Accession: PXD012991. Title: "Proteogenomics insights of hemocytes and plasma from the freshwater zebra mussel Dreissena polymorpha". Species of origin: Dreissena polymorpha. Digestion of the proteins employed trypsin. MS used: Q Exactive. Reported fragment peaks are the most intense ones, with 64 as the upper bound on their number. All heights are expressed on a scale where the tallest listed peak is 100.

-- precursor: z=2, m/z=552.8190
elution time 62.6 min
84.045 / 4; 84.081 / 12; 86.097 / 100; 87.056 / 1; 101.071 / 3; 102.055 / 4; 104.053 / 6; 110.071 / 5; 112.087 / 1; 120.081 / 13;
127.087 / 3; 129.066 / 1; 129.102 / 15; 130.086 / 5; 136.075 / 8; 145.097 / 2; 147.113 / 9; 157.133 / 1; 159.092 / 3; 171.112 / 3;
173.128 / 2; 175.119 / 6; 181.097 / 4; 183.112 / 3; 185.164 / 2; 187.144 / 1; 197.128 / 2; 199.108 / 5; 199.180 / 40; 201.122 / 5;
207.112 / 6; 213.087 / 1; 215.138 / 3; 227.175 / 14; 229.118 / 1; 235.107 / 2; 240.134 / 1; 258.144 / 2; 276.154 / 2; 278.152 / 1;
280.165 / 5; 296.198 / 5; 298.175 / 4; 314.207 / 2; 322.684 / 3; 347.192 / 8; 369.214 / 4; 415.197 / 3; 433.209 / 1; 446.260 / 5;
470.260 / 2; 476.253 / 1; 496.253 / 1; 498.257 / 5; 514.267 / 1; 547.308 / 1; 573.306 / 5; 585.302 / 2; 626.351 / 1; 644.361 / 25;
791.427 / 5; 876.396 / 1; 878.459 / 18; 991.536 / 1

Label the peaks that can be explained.
84.045 imm E-H2O, 84.081 imm K-NH3, 86.097 imm L/I, 102.055 imm E, 120.081 imm F, 129.102 y1-H2O, 130.086 y1-NH3, 147.113 y1, 171.112 internal-VA, 173.128 internal-LS-CO, 181.097 internal-PT-H2O, 183.112 internal-LS-H2O, 199.108 internal-PT, 199.180 a2, 201.122 internal-LS, 207.112 internal-SF-CO, 227.175 b2, 235.107 internal-SF, 258.144 y2-H2O, 276.154 y2, 280.165 internal-PTV-H2O, 296.198 b3-H2O, 298.175 internal-PTV, 314.207 b3, 322.684 y6++, 347.192 y3, 369.214 internal-PTVA, 433.209 internal-SFPT, 446.260 y4, 498.257 internal-PTVAE, 547.308 y5, 626.351 y6-H2O, 644.361 y6, 791.427 y7, 878.459 y8, 991.536 y9

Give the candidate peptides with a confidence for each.
* LLSFPTVAEK: very strong, 99%

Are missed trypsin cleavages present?
None.

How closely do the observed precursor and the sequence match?
theoretical_mz=552.8186; error=+0.7 ppm.

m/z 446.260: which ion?
Assignment for m/z 446.260: y4, i.e. the last 4 residues (VAEK), charge 1+.